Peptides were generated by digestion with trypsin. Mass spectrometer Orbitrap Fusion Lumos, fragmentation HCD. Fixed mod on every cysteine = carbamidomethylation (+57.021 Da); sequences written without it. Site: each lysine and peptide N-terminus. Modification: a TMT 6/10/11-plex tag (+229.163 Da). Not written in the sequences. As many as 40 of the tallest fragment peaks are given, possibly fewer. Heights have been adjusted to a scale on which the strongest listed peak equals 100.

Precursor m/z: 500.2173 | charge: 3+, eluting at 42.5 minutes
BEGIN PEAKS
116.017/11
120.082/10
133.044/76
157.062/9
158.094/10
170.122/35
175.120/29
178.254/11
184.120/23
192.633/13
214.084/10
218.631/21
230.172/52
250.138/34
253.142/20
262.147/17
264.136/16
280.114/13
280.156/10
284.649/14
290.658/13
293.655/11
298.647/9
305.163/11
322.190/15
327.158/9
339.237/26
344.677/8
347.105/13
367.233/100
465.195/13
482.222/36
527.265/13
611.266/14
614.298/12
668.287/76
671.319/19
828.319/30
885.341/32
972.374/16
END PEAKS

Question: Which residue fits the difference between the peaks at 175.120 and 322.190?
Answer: The distance between the peaks is 147.070, which fits the residue mass of phenylalanine (F), 147.068.

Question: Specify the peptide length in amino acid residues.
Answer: The peptide is 10 residues long.

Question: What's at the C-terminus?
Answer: R, arginine.

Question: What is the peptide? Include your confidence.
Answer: HCSGCGECFR
Assignment confidence: 99%

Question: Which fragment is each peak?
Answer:
175.120,y1
322.190,y2
482.222,y3
611.266,y4
668.287,y5
828.319,y6
885.341,y7
972.374,y8
367.233,b1
184.120,b1(2+)
527.265,b2
264.136,b2(2+)
614.298,b3
671.319,b4
158.094,y1-NH3
305.163,y2-NH3
465.195,y3-NH3
298.647,b3-H2O(2+)
327.158,b4-H2O(2+)
339.237,a1
347.105,CGE internal
120.082,imm. F
133.044,imm. C(cam)
230.172,tag ion